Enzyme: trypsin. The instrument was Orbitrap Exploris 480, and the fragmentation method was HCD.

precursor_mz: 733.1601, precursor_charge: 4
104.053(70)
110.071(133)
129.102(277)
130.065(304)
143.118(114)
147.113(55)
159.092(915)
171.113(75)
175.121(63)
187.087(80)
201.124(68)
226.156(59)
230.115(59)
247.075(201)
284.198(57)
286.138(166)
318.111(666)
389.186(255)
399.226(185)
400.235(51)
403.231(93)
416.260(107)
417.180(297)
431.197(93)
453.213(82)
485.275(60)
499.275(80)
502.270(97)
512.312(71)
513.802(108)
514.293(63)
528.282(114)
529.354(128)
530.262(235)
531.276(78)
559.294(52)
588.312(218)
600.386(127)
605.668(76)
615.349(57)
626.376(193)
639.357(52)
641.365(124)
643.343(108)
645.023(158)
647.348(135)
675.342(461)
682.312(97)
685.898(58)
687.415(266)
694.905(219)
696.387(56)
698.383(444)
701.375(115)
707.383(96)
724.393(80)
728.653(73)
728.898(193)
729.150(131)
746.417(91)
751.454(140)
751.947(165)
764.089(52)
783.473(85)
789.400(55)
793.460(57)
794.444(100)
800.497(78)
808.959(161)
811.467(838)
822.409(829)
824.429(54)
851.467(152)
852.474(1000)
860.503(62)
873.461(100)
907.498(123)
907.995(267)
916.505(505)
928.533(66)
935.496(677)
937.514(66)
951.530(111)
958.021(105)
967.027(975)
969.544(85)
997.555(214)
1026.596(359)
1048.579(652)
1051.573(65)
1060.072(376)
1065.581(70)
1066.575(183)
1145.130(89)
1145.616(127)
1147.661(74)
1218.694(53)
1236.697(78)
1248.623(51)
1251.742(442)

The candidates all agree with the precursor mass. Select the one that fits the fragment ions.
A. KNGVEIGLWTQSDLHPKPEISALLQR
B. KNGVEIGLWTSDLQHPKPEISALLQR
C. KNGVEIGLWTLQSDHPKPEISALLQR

The answer is KNGVEIGLWTQSDLHPKPEISALLQR, option A. Totals of matched b and y ions: 25 for A, 23 for B and 22 for C.

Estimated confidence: good, 90%
Identified fragments: imm. H at 110.07; internal-IG-CO at 143.12; imm. W at 159.09; internal-IG at 171.11; y_1 at 175.12; internal-IS at 201.12; internal-PK at 226.16; internal-TQ at 230.12; internal-IGL at 284.20; internal-GVE at 286.14; internal-GVEI at 399.23; y_3 at 416.26; internal-SDLH at 453.21; b_9 2+ at 499.28; y_4-NH3 at 512.31; y_9 2+ at 513.80; b_5 at 528.28; y_4 at 529.35; y_5 at 600.39; y_11 2+ at 626.38; b_6 at 641.37; y_17 3+ at 645.02; y_12-H2O 2+ at 685.90; y_6 at 687.42; y_12 2+ at 694.91; b_7 at 698.38; prec-H2O 4+ at 728.65; prec-NH3 4+ at 728.90; prec-NH3 4+ M+1 at 729.15; y_13 2+ at 751.45; y_7-NH3 at 783.47; b_8-H2O at 793.46; b_8-NH3 at 794.44; y_7 at 800.50; y_14 2+ at 808.96; b_8 at 811.47; y_15 2+ at 852.47; y_16-H2O 2+ at 907.50; y_16-NH3 2+ at 908.00; y_16 2+ at 916.51; y_17-H2O 2+ at 958.02; y_17 2+ at 967.03; b_9 at 997.56; y_9 at 1026.60; y_18-NH3 2+ at 1051.57; y_18 2+ at 1060.07; y_20 2+ at 1145.13; y_11 at 1251.74
Looks chimeric with: MDAVLLFSGQGAQK, charge 2, m/z 732.88; its peaks: y_1 at 147.11; b_2 at 247.08; b_3 at 318.11; y_4 at 403.23; b_4 at 417.18; b_5 at 530.26; y_6 at 588.31; y_7 at 675.34; y_8 at 822.41; y_9 at 935.50; y_10 at 1048.58; y_12 at 1218.69